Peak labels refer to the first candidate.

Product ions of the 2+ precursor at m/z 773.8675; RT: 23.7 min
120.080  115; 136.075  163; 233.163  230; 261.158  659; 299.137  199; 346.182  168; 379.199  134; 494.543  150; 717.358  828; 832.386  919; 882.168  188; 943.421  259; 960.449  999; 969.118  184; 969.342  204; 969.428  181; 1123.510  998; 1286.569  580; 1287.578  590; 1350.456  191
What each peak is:
346.182: y3 +NGR
717.358: y7
832.386: y8 +D
960.449: y9 +Q
1123.510: y10 +Y
1286.569: y11 +Y
261.158: b2 +FL
943.421: y9-NH3
233.163: a2
120.080: imm F
136.075: imm Y
1287.578: y11 13C
Call: FLYYQDANSVNGR
Estimated probability: 99%
Close rivals: -
Elemental formula: C69H99N19O22; Precursor error: -0.5 ppm; Bond coverage: 6 of 12; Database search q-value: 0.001; Organism: Spironucleus salmonicida; Measured neutral mass: 1545.720 Da; Stretches of unproven order: F1-L2, A7-V10, N11-R13

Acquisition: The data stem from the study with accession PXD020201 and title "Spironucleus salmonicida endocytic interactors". organism=Spironucleus salmonicida. Sample details: extract: native anti-HA co-immunoprecipitation eluate. Protease: trypsin. Run on Orbitrap Fusion Lumos.